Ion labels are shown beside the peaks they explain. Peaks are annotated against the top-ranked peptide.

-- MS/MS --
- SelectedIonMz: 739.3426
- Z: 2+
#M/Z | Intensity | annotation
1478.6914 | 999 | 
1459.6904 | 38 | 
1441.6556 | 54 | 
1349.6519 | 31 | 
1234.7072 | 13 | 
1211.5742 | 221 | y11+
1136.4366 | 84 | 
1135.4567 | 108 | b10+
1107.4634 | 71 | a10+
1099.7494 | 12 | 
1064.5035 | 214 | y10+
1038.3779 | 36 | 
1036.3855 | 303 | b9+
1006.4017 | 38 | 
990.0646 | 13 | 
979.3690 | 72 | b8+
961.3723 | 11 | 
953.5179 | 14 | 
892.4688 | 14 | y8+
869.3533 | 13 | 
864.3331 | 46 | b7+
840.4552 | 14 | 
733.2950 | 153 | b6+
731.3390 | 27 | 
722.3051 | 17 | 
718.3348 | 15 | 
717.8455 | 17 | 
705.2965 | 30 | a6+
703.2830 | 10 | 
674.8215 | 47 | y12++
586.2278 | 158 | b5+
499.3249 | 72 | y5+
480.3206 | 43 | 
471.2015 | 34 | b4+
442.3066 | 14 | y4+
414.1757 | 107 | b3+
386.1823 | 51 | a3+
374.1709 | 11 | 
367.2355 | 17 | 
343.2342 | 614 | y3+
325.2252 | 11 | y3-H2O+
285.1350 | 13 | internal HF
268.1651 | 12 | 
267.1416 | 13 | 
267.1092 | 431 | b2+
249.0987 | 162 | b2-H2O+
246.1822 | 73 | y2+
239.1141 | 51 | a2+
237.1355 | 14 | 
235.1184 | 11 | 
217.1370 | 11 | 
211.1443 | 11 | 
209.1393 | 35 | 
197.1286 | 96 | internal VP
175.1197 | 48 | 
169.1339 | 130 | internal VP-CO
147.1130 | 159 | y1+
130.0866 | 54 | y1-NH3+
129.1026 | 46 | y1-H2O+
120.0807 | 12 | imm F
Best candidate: [Acetyl]-SHFGDFMDGVPVK
How sure: secure, 99%
Runners-up: none in contention
Mods: acetylation on the N-terminus
Share of listed intensity explained: 68%
Backbone bonds with an ion: 12 of 12
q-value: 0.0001
Residues the ladder does not order: none

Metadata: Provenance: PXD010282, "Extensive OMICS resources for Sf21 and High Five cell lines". The study covers Spodoptera frugiperda and Trichoplusia ni. Recorded for this sample: strain: High Five; material: cells; extract: tryptic peptides, high pH reversed-phase prefractionated; method: MaxQuant Andromeda peak list, HCD FTMS. Enzyme used for proteolysis: trypsin. Fragment m/z values are singly charged equivalents where a charge could be assigned, and as recorded otherwise.